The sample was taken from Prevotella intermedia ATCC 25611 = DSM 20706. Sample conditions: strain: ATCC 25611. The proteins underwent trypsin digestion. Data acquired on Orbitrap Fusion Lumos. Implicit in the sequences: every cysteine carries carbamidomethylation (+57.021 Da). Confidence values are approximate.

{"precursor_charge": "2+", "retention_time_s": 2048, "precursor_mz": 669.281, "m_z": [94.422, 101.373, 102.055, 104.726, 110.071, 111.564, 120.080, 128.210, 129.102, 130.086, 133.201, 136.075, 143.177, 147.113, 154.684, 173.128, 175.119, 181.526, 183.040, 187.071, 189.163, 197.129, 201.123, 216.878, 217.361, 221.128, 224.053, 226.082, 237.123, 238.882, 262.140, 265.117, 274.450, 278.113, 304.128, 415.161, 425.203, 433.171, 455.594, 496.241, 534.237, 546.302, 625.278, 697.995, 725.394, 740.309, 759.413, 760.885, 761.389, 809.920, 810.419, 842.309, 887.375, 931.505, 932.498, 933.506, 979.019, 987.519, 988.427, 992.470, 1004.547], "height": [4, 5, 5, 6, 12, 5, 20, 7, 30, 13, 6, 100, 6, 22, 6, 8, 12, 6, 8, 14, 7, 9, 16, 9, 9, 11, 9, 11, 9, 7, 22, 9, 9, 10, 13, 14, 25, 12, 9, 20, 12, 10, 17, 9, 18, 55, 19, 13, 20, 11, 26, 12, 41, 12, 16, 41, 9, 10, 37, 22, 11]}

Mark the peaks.
102.055 -> a1; 120.080 -> F immonium; 129.102 -> y1-H2O; 130.086 -> y1-NH3; 136.075 -> Y immonium; 147.113 -> y1; 187.071 -> b2; 237.123 -> YT-CO internal; 262.140 -> y2; 265.117 -> YT internal; 425.203 -> y3; 433.171 -> b4-H2O; 496.241 -> y4; 625.278 -> y5; 740.309 -> y6; 842.309 -> b7; 887.375 -> y7; 988.427 -> y8

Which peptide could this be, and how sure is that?
EGYTFDEAYDK (prob. 99%)

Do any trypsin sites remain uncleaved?
It has none.